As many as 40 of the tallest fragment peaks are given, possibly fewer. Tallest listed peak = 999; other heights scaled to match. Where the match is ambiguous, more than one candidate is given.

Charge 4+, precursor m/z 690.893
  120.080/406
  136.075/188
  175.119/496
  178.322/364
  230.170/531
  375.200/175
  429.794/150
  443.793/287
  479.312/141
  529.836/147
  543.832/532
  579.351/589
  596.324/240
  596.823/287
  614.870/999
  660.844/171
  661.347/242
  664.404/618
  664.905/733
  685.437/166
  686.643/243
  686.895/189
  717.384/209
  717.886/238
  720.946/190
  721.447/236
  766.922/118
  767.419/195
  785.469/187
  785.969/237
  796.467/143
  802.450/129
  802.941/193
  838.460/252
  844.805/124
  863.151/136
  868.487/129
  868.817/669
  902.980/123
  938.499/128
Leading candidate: [TMT6plex]-K[TMT6plex]IGEAEAAVIEAMGK[TMT6plex]AEAER (very high, 99%)
Intensity explained: 70%
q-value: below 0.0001
Taxon: Homo sapiens
Order not fixed by the main ion series: K1-E4, A12-E17, A18-E19
Peak annotations:
175.119 y1+
230.170 intact tag
375.200 y3+
443.793 b4++
479.312 b5++
543.832 b6++
579.351 b7++
596.324 y9++
596.823 y9++ iso1
614.870 b8++
660.844 y10++
661.347 y10++ iso1
664.404 b9++
664.905 b9++ iso1
686.643 prec-NH3++++
686.895 prec-NH3++++ iso1
717.384 y11++
717.886 y11++ iso1
720.946 b10++
721.447 b10++ iso1
766.922 y12++
767.419 y12++ iso1
785.469 b11++
785.969 b11++ iso1

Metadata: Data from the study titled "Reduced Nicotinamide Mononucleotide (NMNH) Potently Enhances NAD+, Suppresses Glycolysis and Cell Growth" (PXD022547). The sample was obtained from Homo sapiens. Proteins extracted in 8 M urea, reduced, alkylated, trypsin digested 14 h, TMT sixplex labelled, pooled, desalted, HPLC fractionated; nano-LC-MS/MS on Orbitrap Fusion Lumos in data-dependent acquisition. Conditions of this sample: material: cultured cells. Digestion of the proteins employed trypsin. Instrument: Orbitrap Fusion Lumos; fragmentation: HCD.